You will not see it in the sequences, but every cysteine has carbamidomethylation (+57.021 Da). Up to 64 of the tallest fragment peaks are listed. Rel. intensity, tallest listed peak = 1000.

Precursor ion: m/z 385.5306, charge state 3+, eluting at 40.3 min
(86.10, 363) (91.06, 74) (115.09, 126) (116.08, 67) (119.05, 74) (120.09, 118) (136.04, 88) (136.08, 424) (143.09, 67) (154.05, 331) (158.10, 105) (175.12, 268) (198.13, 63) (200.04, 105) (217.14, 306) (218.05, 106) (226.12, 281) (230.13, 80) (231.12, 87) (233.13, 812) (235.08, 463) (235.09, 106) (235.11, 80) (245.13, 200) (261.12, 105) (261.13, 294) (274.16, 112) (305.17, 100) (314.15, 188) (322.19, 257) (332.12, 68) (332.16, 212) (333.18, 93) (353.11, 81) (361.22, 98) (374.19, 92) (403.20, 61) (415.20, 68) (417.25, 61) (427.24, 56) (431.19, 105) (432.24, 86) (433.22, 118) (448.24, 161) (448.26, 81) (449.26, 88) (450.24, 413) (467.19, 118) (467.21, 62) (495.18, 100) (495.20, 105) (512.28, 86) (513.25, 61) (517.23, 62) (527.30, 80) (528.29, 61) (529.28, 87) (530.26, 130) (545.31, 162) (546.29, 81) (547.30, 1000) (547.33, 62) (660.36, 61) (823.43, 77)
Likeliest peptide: SM[Oxidation]PYLPQFR (prob. 99%)
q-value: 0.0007; Measured neutral mass: 1153.570 Da
Assigned peaks: y(1)-NH3+ at 158.10, y(1)+ at 175.12, b(2)+ at 235.08, y(4)++ at 274.16, y(2)-NH3+ at 305.17, y(2)+ at 322.19, b(3)+ at 332.12, b(4)-CH4SO+ at 431.19, y(3)-NH3+ at 433.22, y(3)+ at 450.24, a(4)+ at 467.19, b(4)+ at 495.20, y(4)-H2O+ at 529.28, y(4)-NH3+ at 530.26, y(4)+ at 547.30, y(5)+ at 660.36, y(6)+ at 823.43

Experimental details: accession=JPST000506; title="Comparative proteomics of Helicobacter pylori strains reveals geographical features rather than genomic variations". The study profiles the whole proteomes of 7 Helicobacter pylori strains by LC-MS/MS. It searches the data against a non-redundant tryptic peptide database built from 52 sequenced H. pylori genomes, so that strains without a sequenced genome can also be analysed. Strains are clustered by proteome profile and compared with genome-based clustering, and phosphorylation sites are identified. Protease for the digest: trypsin.